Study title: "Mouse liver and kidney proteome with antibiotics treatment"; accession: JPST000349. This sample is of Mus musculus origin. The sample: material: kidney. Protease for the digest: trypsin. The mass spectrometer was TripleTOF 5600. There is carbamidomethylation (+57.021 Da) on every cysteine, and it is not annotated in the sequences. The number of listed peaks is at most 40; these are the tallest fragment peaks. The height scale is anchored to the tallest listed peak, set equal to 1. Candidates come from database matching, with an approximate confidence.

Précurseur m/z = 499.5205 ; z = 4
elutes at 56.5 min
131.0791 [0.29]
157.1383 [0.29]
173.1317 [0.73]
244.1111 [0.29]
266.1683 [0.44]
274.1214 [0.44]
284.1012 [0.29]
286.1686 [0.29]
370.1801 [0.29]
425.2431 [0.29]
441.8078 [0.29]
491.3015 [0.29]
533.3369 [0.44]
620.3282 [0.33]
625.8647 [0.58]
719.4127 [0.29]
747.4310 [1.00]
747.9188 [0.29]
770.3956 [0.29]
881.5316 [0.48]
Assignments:
y7+ 881.5316
y9++ +AI 533.3369
y11++ +GQ 625.8647
y13++ +GW 747.4310
a2+ 173.1317
Call: SLDWGWGQAISHQLLKR
Chance of being right: 0.90
Mods: none
Elemental formula: C91H139N27O24
Monoisotopic mass: 1994.0486 Da
Precursor error: +2.1 ppm
Intensity explained: 41%
Cleavages seen: 4 of 16
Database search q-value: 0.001
From protein: Meprin A subunit alpha (Mep1a, P28825)
Position in protein: 563-579
Protein's organism: Mus musculus
Order taken from the database: S1-W4, G5-W6, G7-Q8, A9-I10, S11-R17